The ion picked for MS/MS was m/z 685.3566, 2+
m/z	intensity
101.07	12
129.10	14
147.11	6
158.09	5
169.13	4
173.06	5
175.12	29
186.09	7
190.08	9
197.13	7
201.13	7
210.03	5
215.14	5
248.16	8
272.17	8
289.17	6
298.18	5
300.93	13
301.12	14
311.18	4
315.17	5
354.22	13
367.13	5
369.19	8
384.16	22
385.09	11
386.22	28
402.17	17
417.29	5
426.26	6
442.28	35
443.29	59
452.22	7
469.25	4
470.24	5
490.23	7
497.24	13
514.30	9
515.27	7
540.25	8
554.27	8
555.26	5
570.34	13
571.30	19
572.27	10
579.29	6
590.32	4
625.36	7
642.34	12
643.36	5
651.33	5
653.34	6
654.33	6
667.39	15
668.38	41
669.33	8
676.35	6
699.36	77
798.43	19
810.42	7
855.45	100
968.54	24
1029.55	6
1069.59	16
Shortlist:
1. DGQTLGVGAGQPNR (confidence 99%)
PTMs: none; Formula: C55H92N20O21; Calculated mass: 1368.6746 Da; Matched intensity: 54%; Cleavages seen: 11 of 13; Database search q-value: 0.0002
Assignments: 855.45 [y9], 699.36 [y7], 175.12 [y1], 386.22 [y3], 968.54 [y10], 384.16 [b4-H2O], 571.30 [y5], 798.43 [y8], 402.17 [b4], 1069.59 [y11], 301.12 [b3], 497.24 [b5-H2O], 642.34 [y6], 101.07 [immonium Q], 572.27 [b6], 554.27 [b6-H2O], 186.09 [int. GQ], 197.13 [int. TL-H2O], 289.17 [y2], 653.34 [b7-H2O], 676.35 [precursor-H2O^2], 173.06 [b2], 215.14 [int. TL], 158.09 [y1-NH3], 590.32 [y12-H2O^2]

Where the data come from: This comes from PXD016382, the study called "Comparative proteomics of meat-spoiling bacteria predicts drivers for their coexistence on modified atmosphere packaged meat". Sample details: material: bacterial cells; medium: meat simulation medium; time: exponential growth phase. enzyme=trypsin. Spectra were acquired by HCD fragmentation; the instrument was Q Exactive HF-X.